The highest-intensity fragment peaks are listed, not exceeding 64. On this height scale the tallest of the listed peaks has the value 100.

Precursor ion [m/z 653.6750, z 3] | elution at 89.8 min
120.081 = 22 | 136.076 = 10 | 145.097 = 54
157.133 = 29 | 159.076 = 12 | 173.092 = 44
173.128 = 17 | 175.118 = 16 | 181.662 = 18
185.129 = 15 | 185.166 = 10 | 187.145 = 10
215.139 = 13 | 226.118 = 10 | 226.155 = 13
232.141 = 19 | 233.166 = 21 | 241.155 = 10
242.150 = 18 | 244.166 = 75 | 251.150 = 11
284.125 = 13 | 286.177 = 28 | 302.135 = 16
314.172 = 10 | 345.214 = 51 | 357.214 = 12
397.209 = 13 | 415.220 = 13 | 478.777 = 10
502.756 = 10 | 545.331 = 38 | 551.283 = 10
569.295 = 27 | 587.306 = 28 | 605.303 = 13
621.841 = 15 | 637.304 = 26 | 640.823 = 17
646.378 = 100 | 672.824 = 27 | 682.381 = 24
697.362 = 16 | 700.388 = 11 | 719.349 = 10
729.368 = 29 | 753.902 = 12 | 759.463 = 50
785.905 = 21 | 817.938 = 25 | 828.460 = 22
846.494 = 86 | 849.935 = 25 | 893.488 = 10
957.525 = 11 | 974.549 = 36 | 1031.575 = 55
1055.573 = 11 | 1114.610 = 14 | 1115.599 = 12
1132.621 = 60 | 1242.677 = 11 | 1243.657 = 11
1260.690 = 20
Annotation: y14^2 = 729.368, y13^2 = 672.824, y12^2 = 637.304, y17-CH4SO^2 = 817.938, y17^2 = 849.935, imm F = 120.081, a2 = 233.166, y15^2 = 785.905, y2 = 232.141, y13-CH4SO^2 = 640.823, y1 = 175.118, y14-CH4SO^2 = 697.362, y12-CH4SO^2 = 605.303, y15-CH4SO^2 = 753.902, y9^2 = 502.756
Potential peptides: {"FLGALLAGPDGVM(ox)RPTDGR": "90%"}
Elemental formula: C85H139N25O26S
Theoretical neutral mass: 1958.0044 Da
Matched intensity: 20%
Backbone bonds with an ion: 8 of 18
Protein: Dihydropteroate synthase (folP1, P9WND1)
Location: 215-233
Protein's organism: Mycobacterium tuberculosis
Observed mass: 1958.003 Da
Likely co-fragmented peptide: TAIAETLQTGQSLTSITPK, 3+, precursor 654.03. Ions: b2 = 173.092, y2 = 244.166, b3 = 286.177, y3 = 345.214, b4 = 357.214, y5 = 545.331, b6 = 587.306, y6 = 646.378, b7 = 700.388, y7 = 759.463, y8 = 846.494, y9 = 974.549, y10 = 1031.575, y11 = 1132.621, y12 = 1260.690

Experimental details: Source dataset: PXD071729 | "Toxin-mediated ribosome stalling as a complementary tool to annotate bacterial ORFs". The sample was taken from Mycobacterium tuberculosis H37Rv. The enzyme used for digestion was trypsin. Mass spectrometer used: Orbitrap Eclipse.